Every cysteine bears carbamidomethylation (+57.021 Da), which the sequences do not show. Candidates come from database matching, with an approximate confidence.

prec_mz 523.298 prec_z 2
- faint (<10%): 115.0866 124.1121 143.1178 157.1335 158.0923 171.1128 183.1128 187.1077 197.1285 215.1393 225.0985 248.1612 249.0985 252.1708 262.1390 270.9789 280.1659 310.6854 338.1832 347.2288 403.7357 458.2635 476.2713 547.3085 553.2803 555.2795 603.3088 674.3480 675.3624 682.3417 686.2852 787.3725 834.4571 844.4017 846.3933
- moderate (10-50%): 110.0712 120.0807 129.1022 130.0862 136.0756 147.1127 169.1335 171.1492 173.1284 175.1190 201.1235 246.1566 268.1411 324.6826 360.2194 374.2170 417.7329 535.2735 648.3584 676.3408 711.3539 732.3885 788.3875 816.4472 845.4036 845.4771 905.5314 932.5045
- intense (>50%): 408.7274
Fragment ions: y1 (147.11), y2 (248.16), y3 (347.23), y4 (476.27), y5 (547.31), y6 (675.36), y6^2+ (338.18), y7 (732.39), y8 (845.48), y9 (932.50), b2 (201.12), y1-H2O (129.10), y1-NH3 (130.09), y4-H2O (458.26), b2-H2O (183.11), b7-NH3 (682.34), a2 (173.13)
Peptide matches:
1. LSLGQAEVTK (almost certain, 99%)
Chemical formula: C45H80N12O16; Calculated mass: 1044.5815 Da; Explained intensity: 26%; Bonds covered: 9 of 9; Residues whose order the peaks leave open: none

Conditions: Proteolysis: trypsin. Precursors were fragmented using HCD; instrument: Orbitrap Exploris 480.